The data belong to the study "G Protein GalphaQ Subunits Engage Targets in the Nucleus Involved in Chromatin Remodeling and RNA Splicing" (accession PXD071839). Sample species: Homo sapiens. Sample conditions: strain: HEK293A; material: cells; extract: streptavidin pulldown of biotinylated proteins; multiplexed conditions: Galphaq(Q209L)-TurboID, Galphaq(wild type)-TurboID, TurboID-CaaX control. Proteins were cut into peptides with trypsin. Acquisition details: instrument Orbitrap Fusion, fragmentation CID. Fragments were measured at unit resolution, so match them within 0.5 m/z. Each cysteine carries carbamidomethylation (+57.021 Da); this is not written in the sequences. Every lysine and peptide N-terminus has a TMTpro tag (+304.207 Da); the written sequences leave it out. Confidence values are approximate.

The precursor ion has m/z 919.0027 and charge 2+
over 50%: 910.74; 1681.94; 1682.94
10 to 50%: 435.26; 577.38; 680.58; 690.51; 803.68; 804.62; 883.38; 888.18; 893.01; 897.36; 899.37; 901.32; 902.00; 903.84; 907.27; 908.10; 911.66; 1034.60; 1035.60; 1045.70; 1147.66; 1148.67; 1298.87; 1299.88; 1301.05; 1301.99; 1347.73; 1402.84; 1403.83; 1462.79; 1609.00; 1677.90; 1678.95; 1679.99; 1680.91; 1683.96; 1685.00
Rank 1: ANSLLNQTQQPYR
Chance of being right: 0.99
Modified residues: only the fixed ones
Elemental formula: C73[13C]7H130N22[15N]2O25
Theoretical neutral mass: 1835.9815 Da
Precursor error: +5.1 ppm
Cleavages seen: 6 of 12
Taxon: Homo sapiens
Order not fixed by the main ion series: A1-N2, N6-Q7, T8-Q10, P11-R13
Annotated peaks:
435.26 → y3
577.38 → b3
690.51 → b4
803.68 → b5
1034.60 → y8
1035.60 → y8 isotope
1045.70 → b7
1147.66 → y9
1148.67 → y9 isotope
1347.73 → y11
1402.84 → b10
1403.83 → b10 isotope